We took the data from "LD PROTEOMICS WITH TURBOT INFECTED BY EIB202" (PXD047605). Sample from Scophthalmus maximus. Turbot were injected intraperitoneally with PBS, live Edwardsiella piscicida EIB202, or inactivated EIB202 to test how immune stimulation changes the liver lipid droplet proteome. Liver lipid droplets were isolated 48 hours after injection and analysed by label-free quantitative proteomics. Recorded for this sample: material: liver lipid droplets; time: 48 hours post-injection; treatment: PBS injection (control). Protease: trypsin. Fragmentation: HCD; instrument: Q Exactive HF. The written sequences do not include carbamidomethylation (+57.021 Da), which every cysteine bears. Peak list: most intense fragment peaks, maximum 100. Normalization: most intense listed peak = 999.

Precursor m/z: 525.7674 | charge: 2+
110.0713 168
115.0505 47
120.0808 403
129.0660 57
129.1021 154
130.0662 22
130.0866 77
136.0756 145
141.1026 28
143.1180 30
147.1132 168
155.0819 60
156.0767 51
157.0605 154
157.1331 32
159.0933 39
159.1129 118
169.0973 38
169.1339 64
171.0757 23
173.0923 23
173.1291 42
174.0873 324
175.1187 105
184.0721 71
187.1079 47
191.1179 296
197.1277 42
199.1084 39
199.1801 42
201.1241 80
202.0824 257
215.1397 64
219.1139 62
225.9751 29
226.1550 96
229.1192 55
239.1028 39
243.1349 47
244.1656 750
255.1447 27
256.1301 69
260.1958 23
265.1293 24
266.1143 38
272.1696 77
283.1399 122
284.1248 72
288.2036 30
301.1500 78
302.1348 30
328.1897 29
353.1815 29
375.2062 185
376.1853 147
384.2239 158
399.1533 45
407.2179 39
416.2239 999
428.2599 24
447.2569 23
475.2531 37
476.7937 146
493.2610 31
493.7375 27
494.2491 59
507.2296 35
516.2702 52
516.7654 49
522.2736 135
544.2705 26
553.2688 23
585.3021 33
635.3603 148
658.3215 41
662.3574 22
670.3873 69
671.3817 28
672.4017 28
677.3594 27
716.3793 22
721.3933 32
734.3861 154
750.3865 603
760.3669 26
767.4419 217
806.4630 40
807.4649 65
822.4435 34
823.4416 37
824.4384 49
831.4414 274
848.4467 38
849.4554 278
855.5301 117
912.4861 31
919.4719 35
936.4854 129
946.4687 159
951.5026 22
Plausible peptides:
* NSVDLFMPK, confident, 99%
Modifications: none
Formula: C47H75N11O14S
Theoretical neutral mass: 1049.5216 Da
Matched intensity: 61%
Bonds covered: 8 of 8
Residues the ladder does not order: none
Marked peaks: 416.2239: y7-H2O++, 244.1656: y2+, 750.3865: y6+, 120.0808: imm(F), 174.0873: a2+, 849.4554: y7+, 831.4414: y7-H2O+, 202.0824: b2+, 375.2062: y3+, 147.1132: y1+, 129.1021: y1-H2O+, 635.3603: y5+, 376.1853: internal DLF, 522.2736: y4+, 936.4854: y8+, 283.1399: b3-H2O+, 159.1129: internal SV-CO, 226.1550: y2-H2O+, 201.1241: internal DL-CO, 301.1500: b3+, 130.0866: y1-NH3+, 284.1248: b3-NH3+, 184.0721: b2-H2O+, 229.1192: internal DL, 516.7654: parent-H2O++, 187.1079: internal SV, 399.1533: b4-NH3+, 658.3215: b6-H2O+, 169.0973: internal SV-H2O, 475.2531: internal VDLF, 507.2296: internal DLFM, 302.1348: internal SVD, 328.1897: internal VDL